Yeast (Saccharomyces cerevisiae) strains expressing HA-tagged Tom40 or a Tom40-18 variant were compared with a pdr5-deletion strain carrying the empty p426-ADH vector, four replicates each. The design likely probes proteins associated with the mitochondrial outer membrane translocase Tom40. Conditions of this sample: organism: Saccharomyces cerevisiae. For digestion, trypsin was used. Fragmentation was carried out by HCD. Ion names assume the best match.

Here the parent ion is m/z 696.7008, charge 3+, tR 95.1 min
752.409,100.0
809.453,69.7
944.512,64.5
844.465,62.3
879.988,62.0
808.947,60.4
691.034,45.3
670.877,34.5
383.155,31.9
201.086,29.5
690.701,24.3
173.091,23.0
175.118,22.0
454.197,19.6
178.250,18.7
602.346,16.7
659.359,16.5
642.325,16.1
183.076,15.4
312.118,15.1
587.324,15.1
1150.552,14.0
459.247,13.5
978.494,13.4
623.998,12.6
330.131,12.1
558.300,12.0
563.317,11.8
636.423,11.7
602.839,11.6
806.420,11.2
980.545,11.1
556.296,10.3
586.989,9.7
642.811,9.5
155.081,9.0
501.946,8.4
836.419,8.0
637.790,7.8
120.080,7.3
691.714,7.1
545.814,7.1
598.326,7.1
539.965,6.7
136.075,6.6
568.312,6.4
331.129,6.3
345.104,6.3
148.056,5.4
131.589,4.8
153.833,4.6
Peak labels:
120.08: imm. F
136.08: imm. Y
173.09: a2
175.12: y1
183.08: b2-18
201.09: b2
312.12: b3-18
330.13: b3
383.16: b4-18
454.20: b5-18
545.81: y8^2
602.35: y9^2
670.88: y10^2
690.70: prec-18^3
691.03: prec-17^3
752.41: y11^2
808.95: y12^2
809.45: y12^2 M+1
844.47: y13^2
879.99: y14^2
944.51: y15^2
Candidates:
- EAEAAIYHLQLFEELRR (almost certain, 99%)
Molecular formula: C94H146N26O28 | Calculated mass: 2087.0800 Da | Precursor mass error: +0.3 ppm | Cleavages seen: 9 of 16 | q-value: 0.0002 | Observed mass: 2087.081 Da